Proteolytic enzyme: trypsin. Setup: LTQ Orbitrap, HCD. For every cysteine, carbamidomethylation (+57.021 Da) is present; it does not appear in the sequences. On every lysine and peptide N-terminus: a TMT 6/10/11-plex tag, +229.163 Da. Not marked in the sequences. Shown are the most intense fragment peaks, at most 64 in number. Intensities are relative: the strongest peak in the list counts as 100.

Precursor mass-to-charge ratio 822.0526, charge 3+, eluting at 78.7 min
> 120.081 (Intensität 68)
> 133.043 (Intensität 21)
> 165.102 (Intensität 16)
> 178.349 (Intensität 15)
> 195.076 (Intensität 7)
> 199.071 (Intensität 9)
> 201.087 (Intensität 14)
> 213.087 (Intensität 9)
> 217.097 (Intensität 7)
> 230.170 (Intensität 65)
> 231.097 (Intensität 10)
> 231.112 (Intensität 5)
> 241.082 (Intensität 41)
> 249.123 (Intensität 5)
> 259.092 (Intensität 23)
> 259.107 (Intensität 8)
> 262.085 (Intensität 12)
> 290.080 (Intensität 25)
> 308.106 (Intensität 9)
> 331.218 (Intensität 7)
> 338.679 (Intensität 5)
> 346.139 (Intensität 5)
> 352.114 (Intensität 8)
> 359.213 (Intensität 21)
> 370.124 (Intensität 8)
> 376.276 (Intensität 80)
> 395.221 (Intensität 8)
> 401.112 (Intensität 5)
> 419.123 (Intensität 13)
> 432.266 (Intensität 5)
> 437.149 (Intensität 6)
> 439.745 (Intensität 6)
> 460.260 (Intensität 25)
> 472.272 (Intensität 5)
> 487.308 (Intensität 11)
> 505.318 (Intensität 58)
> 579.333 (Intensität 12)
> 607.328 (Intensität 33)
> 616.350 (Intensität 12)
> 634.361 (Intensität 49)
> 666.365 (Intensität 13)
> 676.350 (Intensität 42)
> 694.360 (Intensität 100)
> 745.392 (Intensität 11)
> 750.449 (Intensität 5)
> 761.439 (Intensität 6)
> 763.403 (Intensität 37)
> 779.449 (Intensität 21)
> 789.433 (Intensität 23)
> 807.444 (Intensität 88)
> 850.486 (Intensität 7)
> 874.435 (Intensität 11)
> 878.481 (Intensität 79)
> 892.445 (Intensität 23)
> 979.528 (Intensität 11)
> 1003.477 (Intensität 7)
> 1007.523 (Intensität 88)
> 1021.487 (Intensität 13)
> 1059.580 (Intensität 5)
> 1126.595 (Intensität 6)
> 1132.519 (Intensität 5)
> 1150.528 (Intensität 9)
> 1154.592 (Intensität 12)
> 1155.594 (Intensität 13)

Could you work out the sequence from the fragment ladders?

Precursor at m/z 822.0526 and 3+, hence neutral mass 2463.136 Da.

y ladder, starting at 19.018 for water plus a proton, read from the C-terminus:
y1 376.276: +357.258 = K(+229.16)
y2 505.318: +129.042 = E
y3 634.361: +129.043 = E
y4 763.403: +129.042 = E
y5 892.445: +129.042 = E
y6 1021.487: +129.042 = E
y7 1150.528: +129.041 = E
How far from the last y ion to MH+? 1313.62 = residues not identified by this step

The b series goes from the N-terminus, and its starting value is a proton (1.007):
b1 359.213: +358.206 = E with the terminal +229.16
b2 460.260: +101.047 = T
b3 607.328: +147.068 = F
b4 694.360: +87.032 = S
b5 807.444: +113.084 = L/I
b6 878.481: +71.037 = A
b7 1007.523: +129.042 = E
b8 1154.592: +147.069 = F

From b 1154.592, y 1150.528 and the neutral mass: 160.03 = C(+57.02)

ETFSLAEFCEEEEEEK, calculated mass 2463.140 Da, is the peptide that was matched. These steps cannot tell L from I.

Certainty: 99%
Interpreted peaks: immonium F 120.081, immonium C(cam) 133.043, internal-AE 201.087, intact tag 230.170, internal-EE-CO 231.097, internal-TF-H2O 231.112, internal-EE-H2O 241.082, internal-TF 249.123, internal-EE 259.092, internal-CE-CO 262.085, internal-CE 290.080, internal-FC 308.106, a1 331.218, b1 359.213, y1 376.276, internal-CEE-H2O 401.112, internal-CEE 419.123, a2 432.266, internal-EFC 437.149, b2 460.260, y2-H2O 487.308, y2 505.318, a3 579.333, b3 607.328, y3-H2O 616.350, y3 634.361, a4 666.365, b4-H2O 676.350, b4 694.360, y4-H2O 745.392, y4 763.403, a5 779.449, b5-H2O 789.433, b5 807.444, a6 850.486, y5-H2O 874.435, b6 878.481, y5 892.445, a7 979.528, y6-H2O 1003.477, b7 1007.523, y6 1021.487, a8 1126.595, y7-H2O 1132.519, y7 1150.528, b8 1154.592, b8 13C 1155.594